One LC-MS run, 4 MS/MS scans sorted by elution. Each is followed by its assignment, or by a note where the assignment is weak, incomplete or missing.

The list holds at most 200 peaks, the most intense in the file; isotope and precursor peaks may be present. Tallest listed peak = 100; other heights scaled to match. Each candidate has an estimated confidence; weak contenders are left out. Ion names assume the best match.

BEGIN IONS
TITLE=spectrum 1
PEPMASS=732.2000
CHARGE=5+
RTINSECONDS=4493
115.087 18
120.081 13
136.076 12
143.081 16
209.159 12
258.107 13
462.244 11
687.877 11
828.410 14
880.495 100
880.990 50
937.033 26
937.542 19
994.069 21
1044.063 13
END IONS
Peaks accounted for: 115.087 [a2]; 120.081 [imm F]; 143.081 [b2]; 258.107 [b3]; 880.495 [y17^2+]; 880.990 [y17^2+ 13C]; 937.033 [y18^2+]; 937.542 [y18^2+ 13C]
Proposed peptide: AADPTFVMGHAMATGLVLIGTGSSVKLDKELDLAVK via the M+1 peak
Reliability: 0.60
Precursor neutral mass: 3655.964 Da (M+1 peak)

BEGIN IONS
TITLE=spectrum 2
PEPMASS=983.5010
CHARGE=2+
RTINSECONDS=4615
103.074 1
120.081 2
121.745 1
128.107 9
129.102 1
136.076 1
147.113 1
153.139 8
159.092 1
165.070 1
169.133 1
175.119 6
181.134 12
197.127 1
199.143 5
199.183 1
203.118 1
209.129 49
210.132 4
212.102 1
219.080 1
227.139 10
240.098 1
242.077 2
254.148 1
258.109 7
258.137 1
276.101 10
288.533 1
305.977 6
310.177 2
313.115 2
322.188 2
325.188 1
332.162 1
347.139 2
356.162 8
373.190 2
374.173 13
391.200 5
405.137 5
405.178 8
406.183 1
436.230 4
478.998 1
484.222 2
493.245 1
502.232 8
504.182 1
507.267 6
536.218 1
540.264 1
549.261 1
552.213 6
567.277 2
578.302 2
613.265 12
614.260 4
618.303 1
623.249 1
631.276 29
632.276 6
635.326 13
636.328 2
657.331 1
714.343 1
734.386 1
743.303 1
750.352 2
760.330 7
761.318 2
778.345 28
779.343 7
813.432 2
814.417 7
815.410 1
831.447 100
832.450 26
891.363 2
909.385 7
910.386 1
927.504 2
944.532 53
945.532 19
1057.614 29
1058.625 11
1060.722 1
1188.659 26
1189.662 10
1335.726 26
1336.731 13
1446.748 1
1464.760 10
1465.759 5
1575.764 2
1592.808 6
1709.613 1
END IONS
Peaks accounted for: 120.081 [imm F]; 128.107 [a1]; 169.133 [int PV-CO]; 175.119 [y1]; 197.127 [int PV]; 199.143 [a2]; 209.129 [b2-H2O]; 210.132 [b2-H2O 13C]; 219.080 [int AM(ox)]; 227.139 [b2]; 240.098 [int QE-H2O]; 254.148 [int PVG]; 258.109 [int QE]; 276.101 [int M(ox)Q]; 310.177 [b3-CH4SO]; 322.188 [y2]; 325.188 [int PVGA]; 347.139 [int AM(ox)Q]; 356.162 [b3-H2O]; 374.173 [b3]; 405.178 [int QEF]; 406.183 [int QEF 13C]; 436.230 [y3]; 484.222 [b4-H2O]; 502.232 [b4]; 507.267 [y4]; 536.218 [int QEFM]; 552.213 [int M(ox)QEF]; 567.277 [b5-CH4SO]; 578.302 [y5]; 613.265 [b5-H2O]; 618.303 [y6-NH3]; 631.276 [b5]; 632.276 [b5 13C]; 635.326 [y6]; 636.328 [y6 13C]; 714.343 [b6-CH4SO]; 750.352 [a6]; 760.330 [b6-H2O]; 761.318 [b6-NH3]; 778.345 [b6]; 779.343 [b6 13C]; 814.417 [y8-NH3]; 831.447 [y8]; 832.450 [y8 13C]; 909.385 [b7]; 910.386 [b7 13C]; 927.504 [y9-NH3]; 944.532 [y9]; 945.532 [y9 13C]; 1057.614 [y10]; 1058.625 [y10 13C]; 1188.659 [y11]; 1189.662 [y11 13C]; 1335.726 [y12]; 1336.731 [y12 13C]; 1446.748 [y13-H2O]; 1464.760 [y13]; 1465.759 [y13 13C]
Proposed peptide: (ac)-LAM(ox)QEFMILPVGAANFR
Reliability: 0.75
Precursor neutral mass: 1964.987 Da

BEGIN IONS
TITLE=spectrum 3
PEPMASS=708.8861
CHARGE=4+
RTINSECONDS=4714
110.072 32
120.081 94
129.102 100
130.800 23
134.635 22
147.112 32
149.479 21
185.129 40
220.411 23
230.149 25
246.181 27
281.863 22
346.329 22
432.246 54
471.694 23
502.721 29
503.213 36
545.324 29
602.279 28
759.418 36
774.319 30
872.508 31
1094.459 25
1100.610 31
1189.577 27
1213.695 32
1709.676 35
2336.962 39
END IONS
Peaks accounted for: 110.072 [imm H]; 120.081 [imm F]; 129.102 [y1-H2O]; 147.112 [y1]; 185.129 [int AL]; 230.149 [int TK]; 246.181 [y2]; 432.246 [y4]; 502.721 [b9-H2O^2+]; 503.213 [b4]; 545.324 [y5]; 602.279 [b5]; 759.418 [y7]; 774.319 [b7]; 872.508 [y8]; 1100.610 [y10]; 1213.695 [y11]
Proposed peptide: YAHMVN(deam)GFTALALTKLDILDVLGEVK
Reliability: 0.90
Explained intensity: 71%; Bond coverage: 11 of 25; Protein's organism: Homo sapiens; Precursor neutral mass: 2831.515 Da

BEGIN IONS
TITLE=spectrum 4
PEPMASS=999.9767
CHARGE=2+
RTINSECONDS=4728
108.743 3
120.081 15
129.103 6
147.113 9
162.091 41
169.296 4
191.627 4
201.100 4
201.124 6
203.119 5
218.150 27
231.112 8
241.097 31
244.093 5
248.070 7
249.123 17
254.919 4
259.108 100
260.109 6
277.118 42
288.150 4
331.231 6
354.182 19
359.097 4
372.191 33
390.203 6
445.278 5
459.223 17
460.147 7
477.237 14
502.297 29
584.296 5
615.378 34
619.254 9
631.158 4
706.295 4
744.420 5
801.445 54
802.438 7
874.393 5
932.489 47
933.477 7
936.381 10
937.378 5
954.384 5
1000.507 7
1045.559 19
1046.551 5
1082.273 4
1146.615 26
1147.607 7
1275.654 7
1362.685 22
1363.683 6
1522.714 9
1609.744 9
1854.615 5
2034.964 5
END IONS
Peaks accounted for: 120.081 [imm F]; 129.103 [y1-H2O]; 147.113 [y1]; 162.091 [a1]; 201.124 [y2-NH3]; 218.150 [y2]; 248.070 [int SC(cam)]; 249.123 [a2]; 259.108 [b2-H2O]; 260.109 [b2-H2O 13C]; 277.118 [b2]; 331.231 [y3]; 372.191 [b3-H2O]; 390.203 [b3]; 445.278 [y4]; 459.223 [b4-H2O]; 477.237 [b4]; 502.297 [y5]; 615.378 [y6]; 619.254 [b5-H2O]; 706.295 [b6-H2O]; 744.420 [y7]; 801.445 [y8]; 932.489 [y9]; 936.381 [b8-H2O]; 937.378 [b8-H2O 13C]; 954.384 [b8]; 1045.559 [y10]; 1146.615 [y11]; 1275.654 [y12]; 1362.685 [y13]; 1363.683 [y13 13C]; 1522.714 [y14]; 1609.744 [y15]
Proposed peptide: (ac)-FSLSC(cam)SETLMGELGNIAK
Reliability: 0.80
Precursor neutral mass: 1997.939 Da

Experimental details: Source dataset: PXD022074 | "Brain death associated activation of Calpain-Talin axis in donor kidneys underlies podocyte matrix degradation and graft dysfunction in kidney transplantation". Organism of origin: Homo sapiens. The study asks whether proteolytic degradation of podocyte cytoskeletal proteins in kidneys donated after brain death relates to post-transplant graft dysfunction. Pooled donor kidney biopsies from suboptimal and good outcome groups were separated by SDS-PAGE, and gel lanes were cut into slices for protein topography and migration analysis (PROTOMAP). Each pool was run in two aliquot lanes. Conditions of this sample: run type: fraction series; material: kidney cortex biopsy, pooled; fraction: gel slice 14. Cleavage enzyme: trypsin. The mass spectrometer used for acquisition was Q Exactive HF.